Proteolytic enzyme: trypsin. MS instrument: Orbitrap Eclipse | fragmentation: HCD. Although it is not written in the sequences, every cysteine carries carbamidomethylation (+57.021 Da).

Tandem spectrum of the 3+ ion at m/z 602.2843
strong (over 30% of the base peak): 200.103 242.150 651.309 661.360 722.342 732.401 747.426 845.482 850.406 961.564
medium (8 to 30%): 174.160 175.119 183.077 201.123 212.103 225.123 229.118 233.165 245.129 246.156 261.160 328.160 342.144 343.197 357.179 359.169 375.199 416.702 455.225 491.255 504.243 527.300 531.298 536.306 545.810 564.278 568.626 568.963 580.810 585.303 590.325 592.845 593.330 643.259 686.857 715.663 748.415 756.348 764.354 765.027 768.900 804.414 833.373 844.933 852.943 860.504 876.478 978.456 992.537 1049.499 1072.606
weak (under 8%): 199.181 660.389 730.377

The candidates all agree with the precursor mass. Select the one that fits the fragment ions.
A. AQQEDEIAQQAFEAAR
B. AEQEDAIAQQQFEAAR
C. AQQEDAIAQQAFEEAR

C, sequence AQQEDAIAQQAFEEAR. Totals of matched b and y ions: 4 for A, 2 for B and 13 for C.

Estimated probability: 0.99
Identified fragments: [(175.119, "y1"), (246.156, "y2"), (375.199, "y3"), (504.243, "y4"), (651.309, "y5"), (722.342, "y6"), (850.406, "y7"), (978.456, "y8"), (1049.499, "y9"), (200.103, "b2"), (328.160, "b3"), (643.259, "b6"), (756.348, "b7"), (833.373, "y7-NH3"), (416.702, "y7-H2O²⁺"), (183.077, "b2-NH3")]
Looks chimeric with: NPFLAAVTTNR (2+), giving b2 212.103, b3 359.169, y4 491.255, y5 590.325, y6 661.360, y7 732.401, y8 845.482